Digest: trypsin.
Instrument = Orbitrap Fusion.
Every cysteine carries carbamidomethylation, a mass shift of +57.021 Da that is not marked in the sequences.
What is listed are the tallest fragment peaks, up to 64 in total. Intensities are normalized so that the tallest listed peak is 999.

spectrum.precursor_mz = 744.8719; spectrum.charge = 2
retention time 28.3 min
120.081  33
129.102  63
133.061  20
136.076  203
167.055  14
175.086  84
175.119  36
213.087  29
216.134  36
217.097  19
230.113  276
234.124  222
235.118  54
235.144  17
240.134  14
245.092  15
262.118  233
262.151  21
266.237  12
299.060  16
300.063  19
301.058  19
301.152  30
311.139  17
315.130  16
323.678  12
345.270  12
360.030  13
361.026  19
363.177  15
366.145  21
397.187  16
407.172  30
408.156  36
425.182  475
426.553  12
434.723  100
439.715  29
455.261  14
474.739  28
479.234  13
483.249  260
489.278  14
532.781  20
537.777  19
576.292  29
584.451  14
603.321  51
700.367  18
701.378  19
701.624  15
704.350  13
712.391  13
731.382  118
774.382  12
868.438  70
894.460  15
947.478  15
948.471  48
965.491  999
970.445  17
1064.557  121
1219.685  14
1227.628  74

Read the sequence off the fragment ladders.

The precursor m/z of 744.8719 at charge 2+ translates to a neutral mass of 1487.729 Da.

Series: y; read from: C-terminus; start: water plus a proton (19.018):
y1 175.119: +156.101 = R
y2 262.151: +87.032 = S
y4 489.278: +227.127 = a mass that would fit A + R, or L/I + N, or Q + V
y5 603.321: +114.043 = N
y6 731.382: +128.061 = Q
y7 868.438: +137.056 = H
y8 965.491: +97.053 = P
y9 1064.557: +99.066 = V
y10 1227.628: +163.071 = Y
From: last y ion; to: whole peptide (MH+); difference: 261.11 = a mass that would fit F + N

Beginning at a proton (1.007), read the b ions from the N-terminus:
b2 262.118: +261.111 = a mass that would fit F + N
b3 425.182: +163.064 = Y

What the steps support is [gap 261.111]YVPHQN[gap 227.127]SR; they leave the rest open.

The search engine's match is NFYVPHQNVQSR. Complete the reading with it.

The gap of 261.111 is NF, calculated 261.111.
The gap of 227.127 is VQ, calculated 227.127.
Calculated mass 1487.727 Da; observed 1487.729 Da.

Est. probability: 99%
Annotated peaks: 965.491 = y8, 425.182 = b3, 483.249 = y8 2+, 262.118 = b2, 234.124 = a2, 136.076 = imm. Y, 1064.557 = y9, 731.382 = y6, 434.723 = y7 2+, 1227.628 = y10, 868.438 = y7, 235.118 = int. PH, 603.321 = y5, 948.471 = y8-NH3, 408.156 = b3-NH3, 175.119 = y1, 120.081 = imm. F, 407.172 = b3-H2O, 576.292 = int. PHQNV, 474.739 = y8-NH3 2+, 262.151 = y2, 532.781 = y9 2+, 311.139 = int. FY, 397.187 = a3, 363.177 = int. PHQ, 245.092 = b2-NH3, 947.478 = y8-H2O, 489.278 = y4, 704.350 = int. PHQNVQ, 479.234 = int. HQNV